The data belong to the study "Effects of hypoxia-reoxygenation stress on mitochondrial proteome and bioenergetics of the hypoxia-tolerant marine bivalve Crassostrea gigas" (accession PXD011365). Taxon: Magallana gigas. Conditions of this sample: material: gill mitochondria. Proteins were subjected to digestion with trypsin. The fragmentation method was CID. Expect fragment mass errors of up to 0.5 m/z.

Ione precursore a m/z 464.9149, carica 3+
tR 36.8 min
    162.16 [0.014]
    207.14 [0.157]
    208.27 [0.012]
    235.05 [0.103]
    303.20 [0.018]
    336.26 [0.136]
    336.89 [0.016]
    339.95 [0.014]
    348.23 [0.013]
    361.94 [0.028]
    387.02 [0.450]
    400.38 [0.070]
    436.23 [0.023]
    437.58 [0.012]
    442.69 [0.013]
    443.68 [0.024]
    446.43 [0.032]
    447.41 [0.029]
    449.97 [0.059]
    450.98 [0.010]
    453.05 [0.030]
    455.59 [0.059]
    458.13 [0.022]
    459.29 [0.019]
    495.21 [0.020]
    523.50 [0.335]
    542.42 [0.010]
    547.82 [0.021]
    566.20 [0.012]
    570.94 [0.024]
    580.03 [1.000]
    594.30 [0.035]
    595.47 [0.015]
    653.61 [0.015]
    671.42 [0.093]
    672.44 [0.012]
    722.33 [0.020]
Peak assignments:
  671.42 y6
  336.26 y6 2+
  400.38 y7 2+
  449.97 y8 2+
  523.50 y9 2+
  580.03 y10 2+
  387.02 y10 3+
  235.05 b2
  495.21 b4
  594.30 b5
  722.33 b6
  361.94 b6 2+
  570.94 y10-H2O 2+
  207.14 a2
  595.47 b5 iso1
  672.44 y6 iso1
ID: SFIM(+15.99)VKPDGVQR
Confidence in the match: confident, 99%
Modified residues: oxidation on M4 | Calculated monoisotopic mass: 1391.7231 Da | Mass error: -0.2 ppm | Intensity explained: 86% | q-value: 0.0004 | Order not shown by the fragments: S1-F2, P7-R12